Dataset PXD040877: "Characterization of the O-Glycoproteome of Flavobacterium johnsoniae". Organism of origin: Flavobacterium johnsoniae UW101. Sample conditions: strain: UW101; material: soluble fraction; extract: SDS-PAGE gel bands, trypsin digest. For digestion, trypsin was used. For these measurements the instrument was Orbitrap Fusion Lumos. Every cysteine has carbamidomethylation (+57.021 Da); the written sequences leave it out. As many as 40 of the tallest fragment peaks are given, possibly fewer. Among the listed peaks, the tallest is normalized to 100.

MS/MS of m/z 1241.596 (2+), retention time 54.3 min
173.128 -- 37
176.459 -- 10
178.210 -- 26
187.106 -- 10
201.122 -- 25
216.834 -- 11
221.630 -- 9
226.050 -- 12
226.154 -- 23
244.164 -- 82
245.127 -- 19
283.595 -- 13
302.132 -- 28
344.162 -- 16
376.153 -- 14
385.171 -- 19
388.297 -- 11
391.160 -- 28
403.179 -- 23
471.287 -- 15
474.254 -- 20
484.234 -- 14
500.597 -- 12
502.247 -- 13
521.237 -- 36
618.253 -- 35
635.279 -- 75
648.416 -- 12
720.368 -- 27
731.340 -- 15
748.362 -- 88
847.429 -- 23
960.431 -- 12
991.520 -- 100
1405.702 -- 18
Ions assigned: 244.164 [y2]; 471.287 [y4]; 991.520 [y8]; 1405.702 [y12]; 201.122 [b2]; 403.179 [b4]; 502.247 [b5]; 226.154 [y2-H2O]; 385.171 [b4-H2O]; 484.234 [b5-H2O]; 960.431 [b9-H2O]; 173.128 [a2]; 474.254 [a5]; 302.132 [int. SDV]; 376.153 [int. LDM(+15.99)]; 391.160 [int. FEN]; 521.237 [int. PFFE]; 635.279 [int. PFFEN]; 748.362 [int. PFFENI]
Candidates:
- SISDVLDM(+15.99)TVDEAVPFFENIPK (confidence 0.90)
Modifications: oxidation on M8
Formula: C111H172N24O38S
Calculated mass: 2481.1985 Da
Intensity explained: 72%
Precursor neutral mass: 2481.177 Da